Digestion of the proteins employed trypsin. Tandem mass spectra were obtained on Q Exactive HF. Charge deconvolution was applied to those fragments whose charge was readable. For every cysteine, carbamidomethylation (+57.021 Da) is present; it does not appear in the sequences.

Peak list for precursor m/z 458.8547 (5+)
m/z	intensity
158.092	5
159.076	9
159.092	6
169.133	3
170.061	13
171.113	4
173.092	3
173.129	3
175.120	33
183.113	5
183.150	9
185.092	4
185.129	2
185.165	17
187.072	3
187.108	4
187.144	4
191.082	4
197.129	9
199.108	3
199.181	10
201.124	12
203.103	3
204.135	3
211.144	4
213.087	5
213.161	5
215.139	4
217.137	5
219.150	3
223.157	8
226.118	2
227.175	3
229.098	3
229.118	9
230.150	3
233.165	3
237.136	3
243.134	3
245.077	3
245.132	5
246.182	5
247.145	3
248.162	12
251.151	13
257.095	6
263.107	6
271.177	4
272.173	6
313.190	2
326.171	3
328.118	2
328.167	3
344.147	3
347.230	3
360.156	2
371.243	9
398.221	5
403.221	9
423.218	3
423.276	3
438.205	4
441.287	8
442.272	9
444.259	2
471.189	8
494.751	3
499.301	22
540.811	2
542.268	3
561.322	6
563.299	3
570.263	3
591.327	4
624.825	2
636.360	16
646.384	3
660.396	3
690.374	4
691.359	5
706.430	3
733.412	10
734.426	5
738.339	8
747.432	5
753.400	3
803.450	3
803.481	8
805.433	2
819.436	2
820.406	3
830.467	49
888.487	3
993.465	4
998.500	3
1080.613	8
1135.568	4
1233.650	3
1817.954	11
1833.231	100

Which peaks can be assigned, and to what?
{"y1": 175.120, "y3": 371.243, "y5": 499.301, "y6": 636.360, "y7": 733.412, "y8": 830.467, "y10": 1080.613, "y10++": 540.811, "y17": 1817.954, "b2": 213.161, "y1-NH3": 158.092, "a2": 185.165, "int GAP": 226.118, "int FLH": 398.221}

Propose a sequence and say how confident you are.
LVFLHLDGSEVHLPPHGAPVR
Probability: 99%
Runners-up: nothing close

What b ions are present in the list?
b2.

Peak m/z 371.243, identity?
m/z 371.243 = y3; the last 3 residues (PVR), charge 1+.

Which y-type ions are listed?
y1, y3, y5, y6, y7, y8, y10 and y17.